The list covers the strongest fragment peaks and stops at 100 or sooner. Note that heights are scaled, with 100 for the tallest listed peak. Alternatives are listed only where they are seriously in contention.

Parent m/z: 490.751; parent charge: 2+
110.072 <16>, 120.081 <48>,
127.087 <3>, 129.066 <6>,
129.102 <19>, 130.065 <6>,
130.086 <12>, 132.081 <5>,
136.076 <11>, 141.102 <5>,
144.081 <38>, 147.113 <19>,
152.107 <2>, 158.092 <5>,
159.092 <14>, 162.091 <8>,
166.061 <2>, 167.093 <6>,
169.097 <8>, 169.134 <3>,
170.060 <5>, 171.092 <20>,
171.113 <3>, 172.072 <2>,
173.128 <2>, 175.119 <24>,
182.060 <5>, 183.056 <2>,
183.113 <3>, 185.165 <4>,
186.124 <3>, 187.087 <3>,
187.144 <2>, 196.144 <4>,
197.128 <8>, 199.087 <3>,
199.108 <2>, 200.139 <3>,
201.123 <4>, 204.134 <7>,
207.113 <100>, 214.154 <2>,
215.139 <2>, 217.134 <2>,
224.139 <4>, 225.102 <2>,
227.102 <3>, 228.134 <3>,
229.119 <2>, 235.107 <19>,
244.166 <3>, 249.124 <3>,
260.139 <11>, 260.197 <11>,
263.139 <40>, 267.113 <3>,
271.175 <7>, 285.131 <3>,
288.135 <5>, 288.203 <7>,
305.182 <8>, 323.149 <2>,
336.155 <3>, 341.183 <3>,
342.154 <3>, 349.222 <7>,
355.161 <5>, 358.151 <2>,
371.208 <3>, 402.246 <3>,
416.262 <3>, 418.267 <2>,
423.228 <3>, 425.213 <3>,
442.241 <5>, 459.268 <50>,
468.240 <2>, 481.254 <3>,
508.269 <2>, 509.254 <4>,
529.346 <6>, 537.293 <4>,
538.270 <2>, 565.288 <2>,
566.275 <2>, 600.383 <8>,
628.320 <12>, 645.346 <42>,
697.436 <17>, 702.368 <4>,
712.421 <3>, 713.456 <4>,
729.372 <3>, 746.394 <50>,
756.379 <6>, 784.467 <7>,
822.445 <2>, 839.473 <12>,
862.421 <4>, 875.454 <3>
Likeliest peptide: SFTWGNLR
Confidence: confident
Share of listed intensity explained: 48%; Backbone bonds with an ion: 6 of 7; Precursor neutral mass: 979.487 Da
Fragment annotation: F immonium (120.081), y(1)-NH3 (158.092), W immonium (159.092), internal GN (172.072), y(1) (175.119), internal NL-CO (200.139), a(2) (207.113), internal NL (228.134), b(2) (235.107), internal FT (249.124), internal TW-CO (260.139), y(2)-NH3 (271.175), internal TW (288.135), y(2) (288.203), b(3) (336.155), internal WGN (358.151), y(3) (402.246), y(4)-NH3 (442.241), y(4) (459.268), y(5)-NH3 (628.320), y(5) (645.346), y(6)-NH3 (729.372), y(6) (746.394), y(7)-H2O (875.454)

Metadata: The study's record names Spodoptera frugiperda and Trichoplusia ni. Recorded for this sample: strain: Sf21; material: cells; extract: tryptic peptides, high pH reversed-phase prefractionated; method: MaxQuant Andromeda peak list, HCD FTMS. The peptides result from digestion with trypsin. The peak lists were processed by MaxQuant, which moves fragments of known charge to their 1+ m/z.